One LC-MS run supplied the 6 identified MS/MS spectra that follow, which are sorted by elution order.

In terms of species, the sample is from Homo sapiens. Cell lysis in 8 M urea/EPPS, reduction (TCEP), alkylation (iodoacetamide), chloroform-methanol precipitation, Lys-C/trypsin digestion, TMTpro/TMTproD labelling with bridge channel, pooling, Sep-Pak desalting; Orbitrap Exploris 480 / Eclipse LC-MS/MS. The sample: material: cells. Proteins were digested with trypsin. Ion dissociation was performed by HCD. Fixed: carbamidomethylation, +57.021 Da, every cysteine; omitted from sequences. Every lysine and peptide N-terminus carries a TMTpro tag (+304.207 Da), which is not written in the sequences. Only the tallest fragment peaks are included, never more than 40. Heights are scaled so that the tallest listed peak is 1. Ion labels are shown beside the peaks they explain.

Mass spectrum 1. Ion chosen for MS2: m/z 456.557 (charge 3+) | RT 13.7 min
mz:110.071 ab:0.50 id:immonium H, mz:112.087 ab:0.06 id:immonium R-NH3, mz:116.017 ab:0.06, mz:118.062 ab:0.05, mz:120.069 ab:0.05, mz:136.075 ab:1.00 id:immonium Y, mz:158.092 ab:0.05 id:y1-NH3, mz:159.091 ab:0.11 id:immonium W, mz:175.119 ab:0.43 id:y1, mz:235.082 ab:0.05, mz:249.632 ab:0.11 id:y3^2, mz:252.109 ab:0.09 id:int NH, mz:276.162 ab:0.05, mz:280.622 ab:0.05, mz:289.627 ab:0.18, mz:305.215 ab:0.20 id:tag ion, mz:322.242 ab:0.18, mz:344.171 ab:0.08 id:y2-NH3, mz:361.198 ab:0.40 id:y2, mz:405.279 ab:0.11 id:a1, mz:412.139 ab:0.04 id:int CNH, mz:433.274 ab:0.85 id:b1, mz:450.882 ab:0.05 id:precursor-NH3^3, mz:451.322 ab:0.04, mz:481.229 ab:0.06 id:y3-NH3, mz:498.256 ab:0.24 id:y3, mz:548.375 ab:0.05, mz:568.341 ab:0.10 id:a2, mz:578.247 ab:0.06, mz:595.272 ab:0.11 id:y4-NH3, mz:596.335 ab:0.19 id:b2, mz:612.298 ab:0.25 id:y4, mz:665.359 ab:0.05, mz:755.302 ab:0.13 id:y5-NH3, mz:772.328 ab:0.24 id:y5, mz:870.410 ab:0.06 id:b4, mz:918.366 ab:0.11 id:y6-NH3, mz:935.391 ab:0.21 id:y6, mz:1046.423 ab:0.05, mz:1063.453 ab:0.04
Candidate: QYCNHWR 99%
Modifications: only the fixed ones
Monoisotopic mass: 1366.6525 Da
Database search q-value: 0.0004
Protein: Alpha-galactosidase A (GLA, P06280)
Order not shown by the fragments: none

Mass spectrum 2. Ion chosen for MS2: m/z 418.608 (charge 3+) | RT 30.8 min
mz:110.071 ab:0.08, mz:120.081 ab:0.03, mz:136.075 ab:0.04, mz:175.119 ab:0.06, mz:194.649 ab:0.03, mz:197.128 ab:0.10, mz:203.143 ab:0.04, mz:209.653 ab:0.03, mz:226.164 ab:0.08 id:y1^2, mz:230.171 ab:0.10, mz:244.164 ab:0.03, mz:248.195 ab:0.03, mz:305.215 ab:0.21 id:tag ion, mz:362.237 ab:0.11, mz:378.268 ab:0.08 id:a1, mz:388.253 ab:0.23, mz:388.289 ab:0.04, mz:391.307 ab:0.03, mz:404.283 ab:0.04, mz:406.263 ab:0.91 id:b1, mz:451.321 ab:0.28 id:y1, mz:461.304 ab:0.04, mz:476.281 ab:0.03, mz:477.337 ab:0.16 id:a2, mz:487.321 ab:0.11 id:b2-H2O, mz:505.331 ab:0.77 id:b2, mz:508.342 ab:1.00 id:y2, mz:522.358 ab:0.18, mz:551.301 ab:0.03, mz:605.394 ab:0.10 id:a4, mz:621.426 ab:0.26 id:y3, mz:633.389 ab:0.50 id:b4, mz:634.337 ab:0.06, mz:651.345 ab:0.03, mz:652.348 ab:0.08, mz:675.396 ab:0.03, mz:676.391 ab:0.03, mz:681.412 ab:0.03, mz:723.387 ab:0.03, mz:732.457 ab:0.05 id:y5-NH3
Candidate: TVAGIGK 95%
Modifications: only the fixed ones
Monoisotopic mass: 1252.8000 Da
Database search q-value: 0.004
Protein: Bile salt export pump (ABCB11, O95342)
Order not shown by the fragments: A3-G4

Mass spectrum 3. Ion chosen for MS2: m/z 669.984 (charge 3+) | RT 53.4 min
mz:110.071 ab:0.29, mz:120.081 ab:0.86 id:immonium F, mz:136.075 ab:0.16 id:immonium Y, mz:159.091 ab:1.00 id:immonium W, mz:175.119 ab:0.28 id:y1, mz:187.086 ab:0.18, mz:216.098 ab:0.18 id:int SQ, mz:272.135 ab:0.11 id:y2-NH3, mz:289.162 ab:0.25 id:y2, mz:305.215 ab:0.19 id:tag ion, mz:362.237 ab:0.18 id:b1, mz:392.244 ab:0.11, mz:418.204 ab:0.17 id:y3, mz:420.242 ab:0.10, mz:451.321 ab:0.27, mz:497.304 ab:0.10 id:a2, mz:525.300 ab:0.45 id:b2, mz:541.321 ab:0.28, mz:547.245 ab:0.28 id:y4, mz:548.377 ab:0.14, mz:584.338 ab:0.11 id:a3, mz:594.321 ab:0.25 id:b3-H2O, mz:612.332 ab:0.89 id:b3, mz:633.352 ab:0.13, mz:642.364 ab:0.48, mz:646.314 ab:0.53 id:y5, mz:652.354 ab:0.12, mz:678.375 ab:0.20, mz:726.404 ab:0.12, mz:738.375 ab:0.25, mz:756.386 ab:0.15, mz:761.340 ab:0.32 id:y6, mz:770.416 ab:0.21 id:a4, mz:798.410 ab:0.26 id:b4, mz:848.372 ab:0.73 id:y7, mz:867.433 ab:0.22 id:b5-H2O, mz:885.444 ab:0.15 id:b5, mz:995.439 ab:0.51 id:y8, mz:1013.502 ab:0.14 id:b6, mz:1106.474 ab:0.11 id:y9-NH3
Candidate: GYSWSQFSDVEENR 99%
Modifications: only the fixed ones
Monoisotopic mass: 2006.9295 Da
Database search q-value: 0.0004
Protein: Bcl-2-like protein 1 (BCL2L1, Q07817)
Order not shown by the fragments: none

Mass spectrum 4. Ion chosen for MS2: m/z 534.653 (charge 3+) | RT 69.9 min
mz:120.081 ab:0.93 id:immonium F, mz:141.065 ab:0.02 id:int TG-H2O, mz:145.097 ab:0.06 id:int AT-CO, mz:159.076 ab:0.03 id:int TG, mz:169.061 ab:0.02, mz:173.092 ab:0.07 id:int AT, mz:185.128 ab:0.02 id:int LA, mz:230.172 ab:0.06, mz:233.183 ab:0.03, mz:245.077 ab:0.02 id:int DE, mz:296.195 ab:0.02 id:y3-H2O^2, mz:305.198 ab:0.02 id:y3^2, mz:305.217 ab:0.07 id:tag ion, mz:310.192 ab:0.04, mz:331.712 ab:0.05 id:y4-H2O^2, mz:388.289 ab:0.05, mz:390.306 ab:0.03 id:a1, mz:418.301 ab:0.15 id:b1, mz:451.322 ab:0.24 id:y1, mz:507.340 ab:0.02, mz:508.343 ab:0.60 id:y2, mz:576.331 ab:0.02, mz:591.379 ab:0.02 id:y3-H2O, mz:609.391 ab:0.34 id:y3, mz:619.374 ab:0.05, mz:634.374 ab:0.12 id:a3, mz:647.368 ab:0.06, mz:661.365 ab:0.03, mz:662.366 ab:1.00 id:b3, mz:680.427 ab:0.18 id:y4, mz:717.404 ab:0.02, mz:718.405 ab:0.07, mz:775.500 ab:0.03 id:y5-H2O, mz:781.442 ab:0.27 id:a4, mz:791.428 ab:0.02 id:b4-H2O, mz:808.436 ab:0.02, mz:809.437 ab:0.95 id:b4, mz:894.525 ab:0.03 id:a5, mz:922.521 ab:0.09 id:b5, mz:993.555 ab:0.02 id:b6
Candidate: IDEFLATGK 99%
Modifications: only the fixed ones
Monoisotopic mass: 1600.9322 Da
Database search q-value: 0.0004
Protein: DNA polymerase beta (POLB, P06746)
Order not shown by the fragments: D2-E3

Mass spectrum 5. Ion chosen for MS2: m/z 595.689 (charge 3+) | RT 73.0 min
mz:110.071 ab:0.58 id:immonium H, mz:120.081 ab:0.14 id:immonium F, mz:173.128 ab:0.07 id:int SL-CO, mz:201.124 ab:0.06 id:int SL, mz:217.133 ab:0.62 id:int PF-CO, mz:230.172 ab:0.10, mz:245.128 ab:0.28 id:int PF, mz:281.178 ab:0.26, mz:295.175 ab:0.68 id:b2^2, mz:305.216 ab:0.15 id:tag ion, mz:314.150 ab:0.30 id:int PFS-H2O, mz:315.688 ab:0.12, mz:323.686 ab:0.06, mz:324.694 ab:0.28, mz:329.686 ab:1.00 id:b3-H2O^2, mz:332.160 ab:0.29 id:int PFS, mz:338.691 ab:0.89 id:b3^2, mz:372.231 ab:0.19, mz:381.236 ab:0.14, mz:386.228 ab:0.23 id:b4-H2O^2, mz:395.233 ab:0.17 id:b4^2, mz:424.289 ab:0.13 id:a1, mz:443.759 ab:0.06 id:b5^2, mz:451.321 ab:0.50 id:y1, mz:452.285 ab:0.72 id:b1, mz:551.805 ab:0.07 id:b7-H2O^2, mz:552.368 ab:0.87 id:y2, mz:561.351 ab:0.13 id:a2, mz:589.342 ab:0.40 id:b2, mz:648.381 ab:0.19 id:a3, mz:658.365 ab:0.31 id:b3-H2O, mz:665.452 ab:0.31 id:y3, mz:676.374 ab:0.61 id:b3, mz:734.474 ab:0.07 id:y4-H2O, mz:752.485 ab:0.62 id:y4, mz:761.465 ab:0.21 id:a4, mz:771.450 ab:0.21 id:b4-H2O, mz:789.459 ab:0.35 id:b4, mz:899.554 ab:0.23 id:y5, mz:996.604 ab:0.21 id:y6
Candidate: FHSLPFSLTK 99%
Modifications: only the fixed ones
Monoisotopic mass: 1784.0482 Da
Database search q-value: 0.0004
Protein: Ubiquitin carboxyl-terminal hydrolase CYLD (CYLD, Q9NQC7)
Order not shown by the fragments: none

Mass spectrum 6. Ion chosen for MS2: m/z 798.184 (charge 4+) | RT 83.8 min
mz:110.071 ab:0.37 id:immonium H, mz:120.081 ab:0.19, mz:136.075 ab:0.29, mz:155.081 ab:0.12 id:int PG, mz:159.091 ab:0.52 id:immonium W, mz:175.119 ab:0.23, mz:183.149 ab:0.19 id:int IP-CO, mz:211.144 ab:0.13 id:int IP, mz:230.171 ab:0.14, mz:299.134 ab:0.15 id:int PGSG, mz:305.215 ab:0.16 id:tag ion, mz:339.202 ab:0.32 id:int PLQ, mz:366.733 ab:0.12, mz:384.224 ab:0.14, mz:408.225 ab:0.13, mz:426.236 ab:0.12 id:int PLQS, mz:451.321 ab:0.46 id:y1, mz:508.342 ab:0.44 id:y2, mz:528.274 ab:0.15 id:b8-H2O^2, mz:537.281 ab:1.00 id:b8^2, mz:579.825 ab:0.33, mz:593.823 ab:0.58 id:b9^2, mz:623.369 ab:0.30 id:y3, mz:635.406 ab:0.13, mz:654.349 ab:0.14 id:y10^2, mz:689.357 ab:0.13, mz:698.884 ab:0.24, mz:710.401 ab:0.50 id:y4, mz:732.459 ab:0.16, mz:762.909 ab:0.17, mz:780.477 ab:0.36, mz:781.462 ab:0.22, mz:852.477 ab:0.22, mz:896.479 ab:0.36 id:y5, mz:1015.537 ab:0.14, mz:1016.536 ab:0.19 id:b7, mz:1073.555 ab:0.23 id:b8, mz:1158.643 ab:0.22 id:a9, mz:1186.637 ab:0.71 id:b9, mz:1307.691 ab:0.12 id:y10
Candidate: THSGLTDGIPLQSISAPGSGIWSDGK 90%
Modifications: only the fixed ones
Monoisotopic mass: 3188.6963 Da
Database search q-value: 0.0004
Protein: CCR4-NOT transcription complex subunit 1 (CNOT1, A5YKK6)
Order not shown by the fragments: T1-D7, P10-A16, P17-I21